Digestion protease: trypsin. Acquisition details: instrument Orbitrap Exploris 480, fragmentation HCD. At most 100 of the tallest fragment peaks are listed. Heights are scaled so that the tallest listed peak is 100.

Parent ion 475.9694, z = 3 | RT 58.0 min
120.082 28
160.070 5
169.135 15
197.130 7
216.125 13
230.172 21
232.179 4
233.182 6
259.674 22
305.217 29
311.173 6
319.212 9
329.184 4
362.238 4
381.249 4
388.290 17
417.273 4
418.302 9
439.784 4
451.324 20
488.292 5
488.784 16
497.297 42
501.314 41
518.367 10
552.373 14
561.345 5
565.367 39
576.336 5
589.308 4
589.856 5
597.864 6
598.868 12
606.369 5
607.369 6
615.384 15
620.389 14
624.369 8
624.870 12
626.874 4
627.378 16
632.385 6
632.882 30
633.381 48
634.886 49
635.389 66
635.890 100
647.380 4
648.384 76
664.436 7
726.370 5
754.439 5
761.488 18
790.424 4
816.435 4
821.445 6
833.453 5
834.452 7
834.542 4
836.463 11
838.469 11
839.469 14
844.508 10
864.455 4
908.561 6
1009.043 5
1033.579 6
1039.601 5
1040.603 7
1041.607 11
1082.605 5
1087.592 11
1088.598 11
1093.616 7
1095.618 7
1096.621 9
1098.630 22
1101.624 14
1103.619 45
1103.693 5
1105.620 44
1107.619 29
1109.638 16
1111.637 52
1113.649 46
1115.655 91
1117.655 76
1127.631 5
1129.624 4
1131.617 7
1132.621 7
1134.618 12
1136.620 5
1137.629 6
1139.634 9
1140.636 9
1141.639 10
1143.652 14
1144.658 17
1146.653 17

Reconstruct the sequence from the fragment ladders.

The neutral mass calculated from the precursor m/z 475.9694 and charge 3+ is 1424.886 Da.

y series from the C-terminal end, starting value H2O + H+ (19.018):
y1 451.324: +432.306 = K(+304.21)
y2 565.367: +114.043 = N
y3 664.436: +99.069 = V
y4 761.488: +97.052 = P
y5 908.561: +147.073 = F
From the last y ion to the whole peptide (MH+): 517.33 = tentatively G + R, or N + V, after taking off the terminal +304.21, order unknown

What the steps support is {517.33}FPVNK[+304.2071]; they leave the rest open.

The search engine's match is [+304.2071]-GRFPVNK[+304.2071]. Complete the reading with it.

[+304.2071]-GR accounts for the 517.33 gap (calc. 517.330).
Calculated mass 1424.875 Da; observed 1424.886 Da.

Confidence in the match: confident, 99%
Matched peaks: 451.324 y(1)+ | 565.367 y(2)+ | 664.436 y(3)+ | 761.488 y(4)+ | 381.249 y(4)++ | 908.561 y(5)+ | 362.238 b(1)+ | 259.674 b(2)++ | 488.292 b(6)++ | 501.314 b(2)-NH3+ | 648.384 b(3)-NH3+ | 844.508 b(5)-NH3+ | 120.082 imm(F) | 305.217 cleaved tag